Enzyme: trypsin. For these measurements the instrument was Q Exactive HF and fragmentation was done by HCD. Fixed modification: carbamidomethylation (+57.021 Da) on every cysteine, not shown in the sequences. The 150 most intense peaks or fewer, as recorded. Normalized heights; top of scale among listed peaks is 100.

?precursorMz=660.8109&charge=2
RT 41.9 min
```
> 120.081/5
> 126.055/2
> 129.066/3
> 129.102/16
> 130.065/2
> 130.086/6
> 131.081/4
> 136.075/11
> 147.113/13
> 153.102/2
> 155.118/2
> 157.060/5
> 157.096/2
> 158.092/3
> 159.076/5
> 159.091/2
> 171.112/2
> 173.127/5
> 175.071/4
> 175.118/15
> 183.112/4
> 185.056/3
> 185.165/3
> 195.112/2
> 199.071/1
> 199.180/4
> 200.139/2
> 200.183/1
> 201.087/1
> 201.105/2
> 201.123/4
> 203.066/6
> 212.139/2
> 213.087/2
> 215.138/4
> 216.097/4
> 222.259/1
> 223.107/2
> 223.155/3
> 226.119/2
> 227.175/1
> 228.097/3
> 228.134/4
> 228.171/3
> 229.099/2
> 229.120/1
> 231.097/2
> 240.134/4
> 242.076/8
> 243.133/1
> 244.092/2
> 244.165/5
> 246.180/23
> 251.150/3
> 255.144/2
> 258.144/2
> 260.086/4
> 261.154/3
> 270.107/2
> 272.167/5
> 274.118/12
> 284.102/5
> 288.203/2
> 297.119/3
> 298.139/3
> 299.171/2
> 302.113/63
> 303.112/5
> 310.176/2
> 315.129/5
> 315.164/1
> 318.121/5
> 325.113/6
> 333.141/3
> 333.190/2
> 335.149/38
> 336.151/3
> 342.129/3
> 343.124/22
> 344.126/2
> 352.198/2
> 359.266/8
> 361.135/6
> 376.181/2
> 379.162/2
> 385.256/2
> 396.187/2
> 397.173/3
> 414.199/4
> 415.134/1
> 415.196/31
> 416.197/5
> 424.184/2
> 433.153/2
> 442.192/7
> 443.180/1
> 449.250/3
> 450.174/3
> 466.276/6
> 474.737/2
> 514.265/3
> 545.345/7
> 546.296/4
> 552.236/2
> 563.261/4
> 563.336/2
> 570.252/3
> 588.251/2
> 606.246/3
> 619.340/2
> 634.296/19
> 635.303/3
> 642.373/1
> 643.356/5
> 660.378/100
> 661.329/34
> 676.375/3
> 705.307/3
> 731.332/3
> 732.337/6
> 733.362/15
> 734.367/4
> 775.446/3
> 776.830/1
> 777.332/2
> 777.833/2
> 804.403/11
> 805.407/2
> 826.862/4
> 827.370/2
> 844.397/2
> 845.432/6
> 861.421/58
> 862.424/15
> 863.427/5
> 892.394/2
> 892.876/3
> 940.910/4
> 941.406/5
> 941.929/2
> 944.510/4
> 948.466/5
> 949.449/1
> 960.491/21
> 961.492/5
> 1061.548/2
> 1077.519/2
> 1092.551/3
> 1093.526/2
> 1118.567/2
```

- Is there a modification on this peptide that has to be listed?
  Yes, it is modified: deamidation on N1.

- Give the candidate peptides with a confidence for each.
  N(deam)SGTVGAVALDCR
Conf.: 0.99

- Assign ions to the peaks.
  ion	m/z
y8	861.421
y2	335.149
b4-H2O	343.124
y9	960.491
y5	634.296
y6	733.362
y1	175.118
y8 iso1	862.424
y7	804.403
b3-H2O	242.076
b5-H2O	442.192
b4	361.135
b2	203.066
y9 iso1	961.492
y8 iso2	863.427
y2-NH3	318.121
b3	260.086
internal-VGA	228.134
a2	175.071
internal-GTV-H2O	240.134
y4	563.261
y6 iso1	734.367
b2-H2O	185.056
y2 iso1	336.151
y5 iso1	635.303
y3	450.174
y1-NH3	158.092
b7-H2O	570.252
a4	333.141
y7 iso1	805.407
y8-NH3	844.397
b7	588.251
y3-NH3	433.153
y11	1118.567
internal-GAVA	299.171
y10	1061.548
b4-H2O iso1	344.126
internal-GTV	258.144
internal-GTVG	315.164
b5-NH3	443.180

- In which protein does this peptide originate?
  Isoaspartyl peptidase/L-asparaginase (Asrgl1, Q8C0M9), residues 182 to 194.

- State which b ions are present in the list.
  b2, b3, b4 and b7.

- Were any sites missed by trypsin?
  Missed cleavages: none.